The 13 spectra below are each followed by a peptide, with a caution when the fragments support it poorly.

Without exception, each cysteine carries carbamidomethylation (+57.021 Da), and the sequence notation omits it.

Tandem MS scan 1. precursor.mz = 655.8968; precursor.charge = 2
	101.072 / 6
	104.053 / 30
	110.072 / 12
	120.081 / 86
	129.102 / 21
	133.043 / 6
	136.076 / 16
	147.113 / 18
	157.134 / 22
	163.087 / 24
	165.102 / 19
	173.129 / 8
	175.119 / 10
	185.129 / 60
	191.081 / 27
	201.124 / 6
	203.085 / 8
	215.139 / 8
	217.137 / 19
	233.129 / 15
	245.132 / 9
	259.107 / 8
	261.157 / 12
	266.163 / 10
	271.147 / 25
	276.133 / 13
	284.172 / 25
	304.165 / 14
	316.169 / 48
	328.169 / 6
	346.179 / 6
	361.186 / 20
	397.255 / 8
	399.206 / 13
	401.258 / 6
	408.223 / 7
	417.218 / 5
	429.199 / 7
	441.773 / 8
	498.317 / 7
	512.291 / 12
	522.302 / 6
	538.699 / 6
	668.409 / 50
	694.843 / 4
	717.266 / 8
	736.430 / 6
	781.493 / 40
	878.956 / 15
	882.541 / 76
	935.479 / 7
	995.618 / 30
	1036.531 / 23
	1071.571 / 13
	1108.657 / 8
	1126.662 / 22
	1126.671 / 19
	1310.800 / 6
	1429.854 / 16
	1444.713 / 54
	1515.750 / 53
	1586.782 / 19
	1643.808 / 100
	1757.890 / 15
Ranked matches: not identified

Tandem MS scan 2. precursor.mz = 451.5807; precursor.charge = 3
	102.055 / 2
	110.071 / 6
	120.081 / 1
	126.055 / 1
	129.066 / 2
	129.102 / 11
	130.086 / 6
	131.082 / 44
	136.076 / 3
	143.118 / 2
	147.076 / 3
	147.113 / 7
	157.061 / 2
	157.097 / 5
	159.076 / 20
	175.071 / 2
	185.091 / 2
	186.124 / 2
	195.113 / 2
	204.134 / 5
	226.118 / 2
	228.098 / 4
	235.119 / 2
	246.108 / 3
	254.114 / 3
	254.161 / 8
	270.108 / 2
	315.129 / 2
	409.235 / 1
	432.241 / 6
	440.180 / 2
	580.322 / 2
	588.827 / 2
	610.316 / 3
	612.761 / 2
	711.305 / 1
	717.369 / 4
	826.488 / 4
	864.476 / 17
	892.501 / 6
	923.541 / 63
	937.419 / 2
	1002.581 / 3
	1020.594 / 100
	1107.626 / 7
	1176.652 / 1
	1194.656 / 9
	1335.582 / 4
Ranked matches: not identified

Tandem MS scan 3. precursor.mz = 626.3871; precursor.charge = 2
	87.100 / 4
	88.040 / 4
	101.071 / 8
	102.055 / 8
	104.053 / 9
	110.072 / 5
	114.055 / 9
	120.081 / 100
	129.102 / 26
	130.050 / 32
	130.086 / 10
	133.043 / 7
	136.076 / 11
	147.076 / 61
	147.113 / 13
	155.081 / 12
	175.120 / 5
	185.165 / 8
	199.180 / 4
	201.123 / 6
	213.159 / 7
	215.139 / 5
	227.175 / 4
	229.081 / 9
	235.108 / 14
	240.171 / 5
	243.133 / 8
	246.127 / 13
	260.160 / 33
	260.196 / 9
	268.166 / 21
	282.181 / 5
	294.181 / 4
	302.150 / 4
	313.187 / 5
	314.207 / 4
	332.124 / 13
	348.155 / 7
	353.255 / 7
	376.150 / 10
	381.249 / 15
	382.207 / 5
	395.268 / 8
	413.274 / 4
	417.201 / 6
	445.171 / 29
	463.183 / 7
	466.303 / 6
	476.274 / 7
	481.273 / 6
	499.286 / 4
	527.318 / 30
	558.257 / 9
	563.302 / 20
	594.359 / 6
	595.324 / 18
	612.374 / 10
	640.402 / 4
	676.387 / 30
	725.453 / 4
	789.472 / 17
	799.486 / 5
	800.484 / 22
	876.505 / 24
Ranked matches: unassigned

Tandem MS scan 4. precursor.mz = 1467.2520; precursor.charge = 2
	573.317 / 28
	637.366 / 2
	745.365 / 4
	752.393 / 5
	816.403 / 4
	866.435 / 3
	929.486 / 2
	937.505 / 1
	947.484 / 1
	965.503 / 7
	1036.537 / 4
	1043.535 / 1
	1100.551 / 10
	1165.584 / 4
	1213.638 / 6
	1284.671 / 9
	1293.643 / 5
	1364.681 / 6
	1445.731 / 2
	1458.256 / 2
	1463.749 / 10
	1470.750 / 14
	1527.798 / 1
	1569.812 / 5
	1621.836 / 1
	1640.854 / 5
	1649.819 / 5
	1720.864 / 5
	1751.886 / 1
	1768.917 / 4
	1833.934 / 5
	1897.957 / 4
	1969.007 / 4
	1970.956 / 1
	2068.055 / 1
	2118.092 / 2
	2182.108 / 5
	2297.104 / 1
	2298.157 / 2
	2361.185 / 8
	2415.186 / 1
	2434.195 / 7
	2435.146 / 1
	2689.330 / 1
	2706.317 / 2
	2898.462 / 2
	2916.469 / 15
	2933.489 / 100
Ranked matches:
* LLSSVHDNVAEQAVWALGNIAGDGPLMR - confident, 99%
Formula: C128H205N37O40S; Calculated mass: 2932.4865 Da; Precursor mass error: +1.0 ppm; Backbone bonds with an ion: 18 of 27; Stretches of unproven order: L1-V5, G22-D23, G24-R28
Peak labels: 573.317 y5, 637.366 b6, 745.365 y7, 752.393 b7, 816.403 y8, 866.435 b8, 929.486 y9, 937.505 a9, 965.503 b9, 1036.537 b10, 1043.535 y10, 1100.551 y11, 1165.584 b11, 1213.638 y12, 1284.671 y13, 1293.643 b12, 1364.681 b13, 1445.731 b14-H2O, 1458.256 parent-H2O++, 1463.749 b14, 1470.750 y14, 1569.812 y15, 1621.836 a15, 1640.854 y16, 1649.819 b15, 1720.864 b16, 1751.886 y17-NH3, 1768.917 y17, 1833.934 b17, 1897.957 y18, 1969.007 y19, 2068.055 y20, 2118.092 b20, 2182.108 y21, 2361.185 b23, 2434.195 y23, 2689.330 y26-H2O, 2933.489 parent

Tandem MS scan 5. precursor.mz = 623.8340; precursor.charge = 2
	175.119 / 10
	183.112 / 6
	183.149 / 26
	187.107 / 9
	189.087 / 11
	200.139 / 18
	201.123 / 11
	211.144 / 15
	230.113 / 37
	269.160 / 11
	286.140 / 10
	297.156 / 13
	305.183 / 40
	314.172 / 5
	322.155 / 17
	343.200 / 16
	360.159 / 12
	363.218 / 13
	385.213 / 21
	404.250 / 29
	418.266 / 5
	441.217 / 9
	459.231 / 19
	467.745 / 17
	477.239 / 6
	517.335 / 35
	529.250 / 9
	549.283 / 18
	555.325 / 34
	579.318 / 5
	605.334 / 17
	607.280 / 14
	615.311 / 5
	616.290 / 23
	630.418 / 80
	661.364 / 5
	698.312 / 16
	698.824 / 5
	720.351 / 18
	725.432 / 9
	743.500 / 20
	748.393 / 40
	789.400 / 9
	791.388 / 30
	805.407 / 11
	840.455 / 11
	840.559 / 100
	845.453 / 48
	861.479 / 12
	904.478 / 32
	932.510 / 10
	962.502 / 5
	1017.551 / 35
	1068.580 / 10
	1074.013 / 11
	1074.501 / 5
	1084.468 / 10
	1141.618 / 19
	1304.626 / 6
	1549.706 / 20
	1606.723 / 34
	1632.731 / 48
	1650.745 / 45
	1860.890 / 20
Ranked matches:
* TQILALSTDER - likely, 70%
Peak labels: 175.119 y1, 230.113 b2, 343.200 b3, 615.311 parent-NH3++, 720.351 y6, 791.388 y7, 904.478 y8, 1017.551 y9

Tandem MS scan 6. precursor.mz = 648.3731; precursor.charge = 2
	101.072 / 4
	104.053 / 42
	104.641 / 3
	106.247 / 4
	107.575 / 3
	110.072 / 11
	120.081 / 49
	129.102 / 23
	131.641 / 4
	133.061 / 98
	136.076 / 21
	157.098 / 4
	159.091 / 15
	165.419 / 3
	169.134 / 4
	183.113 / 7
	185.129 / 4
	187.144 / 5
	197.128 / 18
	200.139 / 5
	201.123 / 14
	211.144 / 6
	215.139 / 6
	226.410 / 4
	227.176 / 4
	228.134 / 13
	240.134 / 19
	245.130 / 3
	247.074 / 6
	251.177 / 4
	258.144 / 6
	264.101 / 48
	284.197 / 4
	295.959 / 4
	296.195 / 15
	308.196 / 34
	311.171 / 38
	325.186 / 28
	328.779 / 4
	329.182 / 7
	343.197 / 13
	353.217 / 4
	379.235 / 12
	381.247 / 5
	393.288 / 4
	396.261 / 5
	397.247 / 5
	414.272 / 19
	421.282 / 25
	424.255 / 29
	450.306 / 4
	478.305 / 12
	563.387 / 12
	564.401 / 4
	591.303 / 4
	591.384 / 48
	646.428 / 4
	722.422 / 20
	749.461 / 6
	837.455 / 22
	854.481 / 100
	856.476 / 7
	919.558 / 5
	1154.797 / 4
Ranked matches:
* AGVTLPPILGIMN - probable, 95%
Formula: C59H102N14O16S; Calculated mass: 1294.7319 Da; Precursor mass error: -0.2 ppm; Backbone bonds with an ion: 7 of 12; Stretches of unproven order: A1-V3, P6-I8, L9-G10
Peak labels: 101.072 a2, 104.053 immonium M, 129.102 int GV-CO, 133.061 y1, 157.098 int GV, 183.113 int VT-H2O, 187.144 int TL-CO, 197.128 int TL-H2O, 200.139 a3, 201.123 int VT, 211.144 int LP, 215.139 int TL, 227.176 int IL, 228.134 b3, 240.134 int GVT-H2O, 245.130 int IM, 247.074 y2-NH3, 258.144 int GVT, 264.101 y2, 284.197 int ILG, 308.196 int LPP, 311.171 b4-H2O, 329.182 b4, 381.247 int PILG, 421.282 int LPPI, 424.255 b5-H2O, 478.305 int PPILG, 591.384 int PPILGI, 749.461 b8, 837.455 y8-NH3, 854.481 y8, 919.558 b10

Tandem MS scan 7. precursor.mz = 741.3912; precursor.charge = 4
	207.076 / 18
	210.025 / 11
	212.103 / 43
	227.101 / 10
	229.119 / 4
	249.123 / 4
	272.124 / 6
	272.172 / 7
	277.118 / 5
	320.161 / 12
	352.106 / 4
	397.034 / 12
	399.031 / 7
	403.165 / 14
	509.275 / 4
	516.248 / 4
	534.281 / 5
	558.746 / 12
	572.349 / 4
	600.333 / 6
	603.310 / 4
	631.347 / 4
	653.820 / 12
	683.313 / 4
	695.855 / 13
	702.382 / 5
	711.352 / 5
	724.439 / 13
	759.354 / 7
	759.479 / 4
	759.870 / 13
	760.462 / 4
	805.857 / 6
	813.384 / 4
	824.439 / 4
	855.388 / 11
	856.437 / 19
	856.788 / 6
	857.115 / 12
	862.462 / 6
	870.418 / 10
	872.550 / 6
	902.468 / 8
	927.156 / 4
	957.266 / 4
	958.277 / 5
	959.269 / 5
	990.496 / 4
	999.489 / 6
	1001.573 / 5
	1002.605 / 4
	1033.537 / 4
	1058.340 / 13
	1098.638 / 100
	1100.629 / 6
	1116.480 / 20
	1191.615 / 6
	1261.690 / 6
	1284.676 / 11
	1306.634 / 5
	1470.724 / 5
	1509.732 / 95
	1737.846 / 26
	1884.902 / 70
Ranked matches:
* AIPNPVTKFEEAFEQYPEILEEIKK - possible, 60%
Peak labels: 631.347 y10++, 824.439 y13-H2O++, 856.437 y21+++, 872.550 y7, 1001.573 y8, 1098.638 y9, 1261.690 y10

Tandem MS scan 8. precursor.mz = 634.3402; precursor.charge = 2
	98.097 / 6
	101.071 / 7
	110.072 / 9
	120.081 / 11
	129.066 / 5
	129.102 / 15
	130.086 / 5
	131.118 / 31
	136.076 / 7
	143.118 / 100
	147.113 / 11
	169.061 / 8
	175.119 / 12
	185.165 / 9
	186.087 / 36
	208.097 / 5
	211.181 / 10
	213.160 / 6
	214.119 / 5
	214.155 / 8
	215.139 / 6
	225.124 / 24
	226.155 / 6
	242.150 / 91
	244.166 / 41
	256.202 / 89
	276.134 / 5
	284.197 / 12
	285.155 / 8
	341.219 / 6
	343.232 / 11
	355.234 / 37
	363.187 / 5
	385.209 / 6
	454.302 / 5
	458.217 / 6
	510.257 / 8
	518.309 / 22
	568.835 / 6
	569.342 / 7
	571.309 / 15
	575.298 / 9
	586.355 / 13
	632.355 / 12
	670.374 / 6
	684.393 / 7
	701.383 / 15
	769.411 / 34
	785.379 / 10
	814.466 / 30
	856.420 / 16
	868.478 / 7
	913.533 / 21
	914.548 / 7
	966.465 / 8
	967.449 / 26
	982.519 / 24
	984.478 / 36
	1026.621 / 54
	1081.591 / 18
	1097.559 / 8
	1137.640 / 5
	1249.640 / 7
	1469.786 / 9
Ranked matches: unassigned

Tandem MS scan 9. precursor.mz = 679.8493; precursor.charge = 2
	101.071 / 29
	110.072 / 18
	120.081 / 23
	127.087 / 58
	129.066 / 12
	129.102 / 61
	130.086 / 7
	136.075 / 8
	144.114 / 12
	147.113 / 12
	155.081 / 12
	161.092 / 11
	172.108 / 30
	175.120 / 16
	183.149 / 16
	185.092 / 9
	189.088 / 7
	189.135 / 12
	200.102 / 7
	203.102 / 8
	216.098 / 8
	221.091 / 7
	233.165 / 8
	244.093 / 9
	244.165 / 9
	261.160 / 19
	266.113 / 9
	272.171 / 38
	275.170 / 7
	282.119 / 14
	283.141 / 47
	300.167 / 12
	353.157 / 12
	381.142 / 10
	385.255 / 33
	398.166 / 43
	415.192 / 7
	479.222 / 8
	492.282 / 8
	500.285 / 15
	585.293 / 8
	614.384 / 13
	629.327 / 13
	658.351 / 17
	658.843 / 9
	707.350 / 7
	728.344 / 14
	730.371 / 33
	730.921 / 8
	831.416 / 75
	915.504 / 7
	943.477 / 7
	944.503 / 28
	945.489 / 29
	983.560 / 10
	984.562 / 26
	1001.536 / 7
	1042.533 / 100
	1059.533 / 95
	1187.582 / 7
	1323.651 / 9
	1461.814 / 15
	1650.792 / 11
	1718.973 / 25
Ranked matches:
* DKTQEKEVEPR - unlikely, 25%
* LDGEKSDQTLPR - unlikely, 10%
* KDTQEKEVEPR - unlikely, 5%
Peak labels for the leading candidate: 101.071 immonium Q, 175.120 y1, 272.171 y2, 500.285 y4, 629.327 y5, 730.371 b6

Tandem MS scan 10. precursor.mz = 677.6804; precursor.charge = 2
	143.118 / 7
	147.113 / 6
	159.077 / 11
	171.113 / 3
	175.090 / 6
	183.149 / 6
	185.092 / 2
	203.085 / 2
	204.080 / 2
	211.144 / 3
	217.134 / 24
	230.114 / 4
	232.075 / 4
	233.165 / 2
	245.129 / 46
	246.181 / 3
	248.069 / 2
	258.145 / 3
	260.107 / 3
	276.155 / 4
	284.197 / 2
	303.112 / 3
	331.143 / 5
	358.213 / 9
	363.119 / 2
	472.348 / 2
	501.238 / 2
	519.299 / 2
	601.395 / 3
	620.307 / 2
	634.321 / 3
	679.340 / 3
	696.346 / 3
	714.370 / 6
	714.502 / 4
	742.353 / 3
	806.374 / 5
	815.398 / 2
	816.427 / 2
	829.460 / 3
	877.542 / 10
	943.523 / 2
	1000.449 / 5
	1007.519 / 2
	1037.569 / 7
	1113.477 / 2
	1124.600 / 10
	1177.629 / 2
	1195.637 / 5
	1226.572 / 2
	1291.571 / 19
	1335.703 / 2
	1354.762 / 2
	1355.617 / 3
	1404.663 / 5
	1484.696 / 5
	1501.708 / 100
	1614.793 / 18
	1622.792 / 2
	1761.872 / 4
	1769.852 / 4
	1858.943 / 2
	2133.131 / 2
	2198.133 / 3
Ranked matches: no peptide assigned

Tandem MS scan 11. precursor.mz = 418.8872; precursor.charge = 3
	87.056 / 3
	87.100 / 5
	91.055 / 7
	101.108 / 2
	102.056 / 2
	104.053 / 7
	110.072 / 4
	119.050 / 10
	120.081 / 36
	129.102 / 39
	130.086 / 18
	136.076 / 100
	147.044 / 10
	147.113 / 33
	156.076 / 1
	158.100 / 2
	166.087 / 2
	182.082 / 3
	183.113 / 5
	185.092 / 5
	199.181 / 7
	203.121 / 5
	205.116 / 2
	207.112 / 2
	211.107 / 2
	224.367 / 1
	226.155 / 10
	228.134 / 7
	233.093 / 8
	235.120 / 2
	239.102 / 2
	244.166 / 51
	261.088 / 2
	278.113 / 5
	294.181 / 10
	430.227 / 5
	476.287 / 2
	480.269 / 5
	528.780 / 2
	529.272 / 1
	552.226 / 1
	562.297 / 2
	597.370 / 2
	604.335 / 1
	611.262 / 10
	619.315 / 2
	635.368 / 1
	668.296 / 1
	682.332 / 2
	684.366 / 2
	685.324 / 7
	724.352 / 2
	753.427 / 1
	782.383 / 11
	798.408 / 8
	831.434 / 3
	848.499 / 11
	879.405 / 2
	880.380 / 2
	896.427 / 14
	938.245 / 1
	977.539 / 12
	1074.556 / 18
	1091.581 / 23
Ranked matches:
* YNEGRVEIFK - probable, 95%
Formula: C57H87N15O17; Calculated mass: 1253.6404 Da; Precursor mass error: -0.5 ppm; Backbone bonds with an ion: 5 of 9; Stretches of unproven order: G4-I8
Peak labels: 87.056 immonium N, 101.108 immonium K, 102.056 immonium E, 120.081 immonium F, 129.102 y1-H2O, 130.086 y1-NH3, 136.076 immonium Y, 147.113 y1, 261.088 b2-NH3, 278.113 b2, 294.181 y2, 480.269 y8-H2O++, 848.499 y7, 977.539 y8, 1074.556 y9-NH3, 1091.581 y9

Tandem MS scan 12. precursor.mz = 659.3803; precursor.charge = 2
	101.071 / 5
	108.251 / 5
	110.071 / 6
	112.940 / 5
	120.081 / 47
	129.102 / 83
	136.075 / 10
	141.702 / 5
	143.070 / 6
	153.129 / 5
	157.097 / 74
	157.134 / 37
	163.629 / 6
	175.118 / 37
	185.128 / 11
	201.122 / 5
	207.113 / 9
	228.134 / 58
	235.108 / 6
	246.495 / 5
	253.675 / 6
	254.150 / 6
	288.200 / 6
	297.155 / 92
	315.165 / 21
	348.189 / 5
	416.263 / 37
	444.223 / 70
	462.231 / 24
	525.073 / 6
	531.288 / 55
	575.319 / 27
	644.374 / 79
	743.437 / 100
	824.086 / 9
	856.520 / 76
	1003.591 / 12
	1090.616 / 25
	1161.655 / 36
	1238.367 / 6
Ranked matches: unknown

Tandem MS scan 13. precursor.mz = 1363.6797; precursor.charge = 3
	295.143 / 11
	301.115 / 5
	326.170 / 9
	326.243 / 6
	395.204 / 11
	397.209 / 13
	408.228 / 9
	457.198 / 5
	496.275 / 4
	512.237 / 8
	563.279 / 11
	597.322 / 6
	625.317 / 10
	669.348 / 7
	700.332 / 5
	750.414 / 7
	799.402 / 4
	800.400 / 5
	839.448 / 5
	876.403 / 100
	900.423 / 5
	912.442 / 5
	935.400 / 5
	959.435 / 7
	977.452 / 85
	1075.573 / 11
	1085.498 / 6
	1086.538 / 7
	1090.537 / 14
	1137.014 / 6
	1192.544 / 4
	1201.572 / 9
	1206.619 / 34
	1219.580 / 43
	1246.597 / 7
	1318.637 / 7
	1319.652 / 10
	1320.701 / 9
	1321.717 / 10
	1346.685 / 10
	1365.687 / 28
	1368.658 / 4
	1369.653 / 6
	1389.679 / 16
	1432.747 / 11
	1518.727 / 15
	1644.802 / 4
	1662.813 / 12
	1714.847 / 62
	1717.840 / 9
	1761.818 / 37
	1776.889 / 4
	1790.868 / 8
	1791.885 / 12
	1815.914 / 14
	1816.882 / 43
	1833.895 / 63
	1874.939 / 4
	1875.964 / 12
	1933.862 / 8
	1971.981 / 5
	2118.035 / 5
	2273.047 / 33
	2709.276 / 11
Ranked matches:
* FFIVDKPVEMPETELVNEGVTPVEAVEITPSESQNSK - confident, 99%
Formula: C181H286N42O63S; Calculated mass: 4088.0188 Da; Precursor mass error: -0.4 ppm; Backbone bonds with an ion: 19 of 36; Stretches of unproven order: D5-K6, P7-E9, P11-E14, L15-V16, N17-E18, G19-V20, P22-V23, P30-E32, S33-K37
Peak labels: 295.143 b2, 301.115 int NEG, 326.170 int PVE, 397.209 int PVEA, 408.228 b3, 496.275 int PVEAV, 563.279 y5, 625.317 int PVEAVE, 669.348 int PETELV, 750.414 b6, 800.400 y15-H2O++, 876.403 y8, 959.435 y9-H2O, 977.452 y9, 1075.573 b9, 1090.537 y10, 1201.572 y11-H2O, 1206.619 b10, 1219.580 y11, 1318.637 y12, 1319.652 y12 iso1, 1389.679 y13, 1518.727 y14, 1644.802 b14-H2O, 1662.813 b14, 1714.847 y16, 1791.885 y33++, 1815.914 y17, 1874.939 b16, 1971.981 y19, 2118.035 b18

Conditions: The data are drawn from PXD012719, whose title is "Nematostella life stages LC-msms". The biological material was derived from Nematostella vectensis. The peptides result from digestion with trypsin. Instrument = Q Exactive. Fragment peaks have been charge-reduced to 1+ wherever their charge could be determined.